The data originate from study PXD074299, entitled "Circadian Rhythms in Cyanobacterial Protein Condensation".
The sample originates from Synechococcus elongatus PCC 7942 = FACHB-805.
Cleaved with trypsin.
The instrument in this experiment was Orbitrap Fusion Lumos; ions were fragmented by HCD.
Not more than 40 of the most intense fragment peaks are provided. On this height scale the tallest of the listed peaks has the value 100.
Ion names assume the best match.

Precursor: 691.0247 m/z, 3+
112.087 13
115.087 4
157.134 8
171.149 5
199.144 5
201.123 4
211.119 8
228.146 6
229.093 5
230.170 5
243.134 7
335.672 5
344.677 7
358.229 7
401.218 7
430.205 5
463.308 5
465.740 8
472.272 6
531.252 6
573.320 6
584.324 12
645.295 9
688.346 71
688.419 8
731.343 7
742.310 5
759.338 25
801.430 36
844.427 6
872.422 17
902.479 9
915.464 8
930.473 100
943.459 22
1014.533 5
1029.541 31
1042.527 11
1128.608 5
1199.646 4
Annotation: {"immonium R-17": 112.087, "int. VV-28": 171.149, "int. VV": 199.144, "y2-18": 228.146, "int. NN": 229.093, "tag ion": 230.170, "int. LE": 243.134, "b1": 358.229, "y4": 430.205, "b2": 472.272, "y5": 531.252, "b3": 573.320, "y6": 645.295, "b4": 688.346, "y7-17": 742.310, "y7": 759.338, "b5": 801.430, "y8": 872.422, "a6": 902.479, "b6": 930.473, "y9": 943.459, "b7": 1029.541, "y10": 1042.527, "b8": 1128.608, "b9": 1199.646}
Putative peptide: [+229.1629]-QNTDLEVVAINNTSD[-18.0106]AR (25%); or [+229.1629]-QNTDLEVVAINNTS[-18.0106]DAR (20%)
Localization is not certain.
Measured neutral mass: 2070.052 Da